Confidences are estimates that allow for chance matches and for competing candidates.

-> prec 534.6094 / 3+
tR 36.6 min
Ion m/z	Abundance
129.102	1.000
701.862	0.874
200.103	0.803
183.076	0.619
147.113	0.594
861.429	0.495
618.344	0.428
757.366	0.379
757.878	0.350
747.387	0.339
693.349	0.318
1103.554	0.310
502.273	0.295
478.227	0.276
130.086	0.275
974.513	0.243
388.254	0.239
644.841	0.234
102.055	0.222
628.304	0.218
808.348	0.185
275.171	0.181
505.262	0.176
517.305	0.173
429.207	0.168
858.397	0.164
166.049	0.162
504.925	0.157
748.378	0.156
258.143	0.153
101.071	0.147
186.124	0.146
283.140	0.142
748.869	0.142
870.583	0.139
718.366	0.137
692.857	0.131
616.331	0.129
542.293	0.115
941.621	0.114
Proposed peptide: AQNGKEINETELQK [secure, 99%]
Mods: none | Elemental formula: C66H112N20O26 | Monoisotopic mass: 1600.8057 Da | Precursor error: +0.4 ppm | Protein's organism: Bacteroides intestinalis | Measured neutral mass: 1600.806 Da | Order not fixed by the main ion series: A1-Q2, T10-E11
Interpreted peaks: 147.113 is y1 +K; 275.171 is y2 +Q; 388.254 is y3 +L; 618.344 is y5 +TE; 747.387 is y6 +E; 861.429 is y7 +N; 974.513 is y8 +I; 1103.554 is y9 +E; 616.331 is y10++ +K; 644.841 is y11++ +G; 701.862 is y12++ +N; 200.103 is b2 +AQ; 628.304 is b6; 129.102 is y1-H2O; 130.086 is y1-NH3; 258.143 is y2-NH3; 692.857 is y12-H2O++; 693.349 is y12-NH3++; 183.076 is b2-NH3; 186.124 is int(GK); 429.207 is int(NGKE); 101.071 is Imm-Q; 102.055 is Imm-E

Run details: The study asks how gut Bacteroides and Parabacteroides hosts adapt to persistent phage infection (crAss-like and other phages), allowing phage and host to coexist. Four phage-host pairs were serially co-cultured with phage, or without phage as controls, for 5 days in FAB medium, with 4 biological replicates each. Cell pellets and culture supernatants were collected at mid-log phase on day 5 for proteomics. enzyme=trypsin. The spectra come from Orbitrap Exploris 480, and fragmentation was by HCD.